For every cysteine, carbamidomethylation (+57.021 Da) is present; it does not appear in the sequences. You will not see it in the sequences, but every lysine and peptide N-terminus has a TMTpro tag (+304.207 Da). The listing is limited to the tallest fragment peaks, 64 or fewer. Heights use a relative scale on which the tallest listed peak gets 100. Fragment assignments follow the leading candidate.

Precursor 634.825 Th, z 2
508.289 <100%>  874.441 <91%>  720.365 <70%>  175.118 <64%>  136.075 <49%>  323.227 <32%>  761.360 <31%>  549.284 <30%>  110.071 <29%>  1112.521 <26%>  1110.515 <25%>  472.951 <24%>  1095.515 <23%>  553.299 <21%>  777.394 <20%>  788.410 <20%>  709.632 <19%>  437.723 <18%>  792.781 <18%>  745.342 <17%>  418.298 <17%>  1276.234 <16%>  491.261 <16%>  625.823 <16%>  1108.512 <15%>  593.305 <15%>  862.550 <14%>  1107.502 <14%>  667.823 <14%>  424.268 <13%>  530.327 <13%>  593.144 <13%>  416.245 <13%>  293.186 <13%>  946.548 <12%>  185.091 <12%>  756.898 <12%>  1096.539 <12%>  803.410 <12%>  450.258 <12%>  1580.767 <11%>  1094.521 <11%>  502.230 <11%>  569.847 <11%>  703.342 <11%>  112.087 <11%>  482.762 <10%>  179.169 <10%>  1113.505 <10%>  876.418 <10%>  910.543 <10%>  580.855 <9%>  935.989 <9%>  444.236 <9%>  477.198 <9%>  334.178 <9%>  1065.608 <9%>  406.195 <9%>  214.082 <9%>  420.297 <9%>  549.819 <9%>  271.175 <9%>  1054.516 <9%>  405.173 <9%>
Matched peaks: no assignments
Putative IDs: no peptide assigned
Measured neutral mass: 1267.635 Da

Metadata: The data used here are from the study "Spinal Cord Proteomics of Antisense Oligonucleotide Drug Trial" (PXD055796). The sample originates from Homo sapiens. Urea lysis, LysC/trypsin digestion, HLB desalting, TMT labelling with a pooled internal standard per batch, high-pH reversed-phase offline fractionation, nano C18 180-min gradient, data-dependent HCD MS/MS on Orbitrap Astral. Digestion: trypsin. Setup: Orbitrap Astral, HCD.